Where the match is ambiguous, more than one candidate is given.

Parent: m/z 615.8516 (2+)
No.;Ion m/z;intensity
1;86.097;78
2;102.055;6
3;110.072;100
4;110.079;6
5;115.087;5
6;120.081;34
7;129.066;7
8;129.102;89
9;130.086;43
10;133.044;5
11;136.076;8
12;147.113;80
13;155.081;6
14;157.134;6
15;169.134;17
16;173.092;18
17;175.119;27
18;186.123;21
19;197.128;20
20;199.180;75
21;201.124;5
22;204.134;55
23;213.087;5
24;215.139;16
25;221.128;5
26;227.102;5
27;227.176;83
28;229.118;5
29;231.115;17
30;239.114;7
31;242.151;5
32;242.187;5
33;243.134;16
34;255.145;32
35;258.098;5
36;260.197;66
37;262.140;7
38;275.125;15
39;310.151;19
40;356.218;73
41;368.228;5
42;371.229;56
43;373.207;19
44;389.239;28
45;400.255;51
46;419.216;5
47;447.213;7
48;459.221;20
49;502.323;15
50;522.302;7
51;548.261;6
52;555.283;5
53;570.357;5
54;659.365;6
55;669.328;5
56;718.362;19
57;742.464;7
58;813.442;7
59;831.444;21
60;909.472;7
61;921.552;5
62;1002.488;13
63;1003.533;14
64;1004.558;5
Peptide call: TAHHTLGLPVGK, 0.99
Explained intensity: 44%
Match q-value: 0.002
From protein: NADH-cytochrome b5 reductase 1 (CYB5R1, Q9UHQ9)
Taxon: Homo sapiens
Residues whose order the peaks leave open: T1-A2, P9-V10
Fragment ions: 147.11 y1+, 204.13 y2+, 400.26 y4+, 570.36 y6+, 921.55 y9+, 173.09 b2+, 310.15 b3+, 447.21 b4+, 548.26 b5+, 718.36 b7+, 831.44 b8+, 129.10 y1-H2O+, 130.09 y1-NH3+, 186.12 y2-H2O+, 155.08 b2-H2O+, 813.44 b8-H2O+, 419.22 a4+, 86.10 imm(L/I), 110.07 imm(H)

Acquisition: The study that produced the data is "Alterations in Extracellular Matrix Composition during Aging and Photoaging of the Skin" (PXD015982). The sample originates from Homo sapiens. Recorded for this sample: material: skin, inner arm (sun-protected); extract: cellular fraction (NaCl/CHAPS). Digestion: trypsin. Data acquired on LTQ Orbitrap Velos.